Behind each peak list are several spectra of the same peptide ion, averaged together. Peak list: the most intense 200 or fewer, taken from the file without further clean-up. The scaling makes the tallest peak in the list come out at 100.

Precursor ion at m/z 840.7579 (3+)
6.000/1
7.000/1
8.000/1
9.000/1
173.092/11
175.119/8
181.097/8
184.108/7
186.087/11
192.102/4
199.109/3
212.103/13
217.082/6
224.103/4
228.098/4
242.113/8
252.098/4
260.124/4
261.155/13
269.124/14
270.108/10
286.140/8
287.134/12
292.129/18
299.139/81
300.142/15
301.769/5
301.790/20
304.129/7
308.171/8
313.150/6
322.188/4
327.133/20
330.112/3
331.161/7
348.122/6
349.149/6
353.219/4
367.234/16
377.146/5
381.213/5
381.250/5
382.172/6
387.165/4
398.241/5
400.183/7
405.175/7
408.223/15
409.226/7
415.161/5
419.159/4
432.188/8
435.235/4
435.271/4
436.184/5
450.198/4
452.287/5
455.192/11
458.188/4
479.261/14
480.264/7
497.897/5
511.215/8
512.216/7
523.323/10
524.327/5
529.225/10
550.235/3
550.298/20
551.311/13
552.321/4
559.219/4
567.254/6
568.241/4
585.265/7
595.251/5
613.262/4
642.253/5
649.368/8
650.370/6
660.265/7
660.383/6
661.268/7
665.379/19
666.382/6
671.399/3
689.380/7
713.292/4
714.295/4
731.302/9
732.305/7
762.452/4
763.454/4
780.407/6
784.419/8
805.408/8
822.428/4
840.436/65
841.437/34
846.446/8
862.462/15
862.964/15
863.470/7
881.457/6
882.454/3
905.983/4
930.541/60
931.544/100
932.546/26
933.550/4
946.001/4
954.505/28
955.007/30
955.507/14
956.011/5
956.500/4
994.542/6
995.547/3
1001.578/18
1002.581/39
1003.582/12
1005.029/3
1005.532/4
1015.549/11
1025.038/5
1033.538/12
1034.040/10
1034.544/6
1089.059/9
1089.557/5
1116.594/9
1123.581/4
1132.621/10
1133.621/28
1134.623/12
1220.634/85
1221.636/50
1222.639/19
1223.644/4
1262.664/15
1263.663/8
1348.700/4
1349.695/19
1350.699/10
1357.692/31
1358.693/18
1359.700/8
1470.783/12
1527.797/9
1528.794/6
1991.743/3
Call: YYQGTPSPVK(ac)HPELTDMVIFR
Conf.: 0.99
Close rivals: none
Formula: C116H174N28O33S
Intensity explained: 41%
Bonds covered: 17 of 20
Protein match: Isocitrate dehydrogenase [NADP] (icd, P08200)
Protein's organism: Escherichia coli
Order not shown by the fragments: P8-V9, M17-V18
Matched peaks: 175.119 = y_1; 269.124 = int QGT-18; 286.140 = int TPS; 287.134 = int QGT; 299.139 = a_2; 300.142 = a_2 iso1; 322.188 = y_2; 327.133 = b_2; 330.112 = int TDM-18; 348.122 = int TDM; 349.149 = int YQG; 367.234 = int PVK(ac); 381.213 = int PSPV; 435.271 = y_3; 450.198 = int YQGT; 455.192 = b_3; 551.311 = int PSPVK(ac); 552.321 = int PSPVK(ac) iso1; 585.265 = a_5; 595.251 = b_5-18; 613.262 = b_5; 665.379 = y_5; 666.382 = y_5 iso1; 780.407 = y_6; 862.462 = y_14(2+); 862.964 = y_14(2+) iso1; 863.470 = y_14(2+) iso2; 881.457 = y_7; 882.454 = y_7 iso1; 905.983 = y_15(2+); 946.001 = y_16-17(2+); 954.505 = y_16(2+); 955.007 = y_16(2+) iso1; 955.507 = y_16(2+) iso2; 956.011 = y_16(2+) iso3; 994.542 = y_8; 995.547 = y_8 iso1; 1005.029 = y_17(2+); 1005.532 = y_17(2+) iso1; 1033.538 = y_18(2+); 1034.040 = y_18(2+) iso1; 1034.544 = y_18(2+) iso2; 1089.059 = y_19-17(2+); 1089.557 = y_19-17(2+) iso1; 1123.581 = y_9; 1220.634 = y_10; 1221.636 = y_10 iso1; 1222.639 = y_10 iso2; 1223.644 = y_10 iso3; 1357.692 = y_11; 1358.693 = y_11 iso1; 1359.700 = y_11 iso2; 1527.797 = y_12; 1528.794 = y_12 iso1

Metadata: Species of origin: Escherichia coli. Peptide fragmentation: HCD.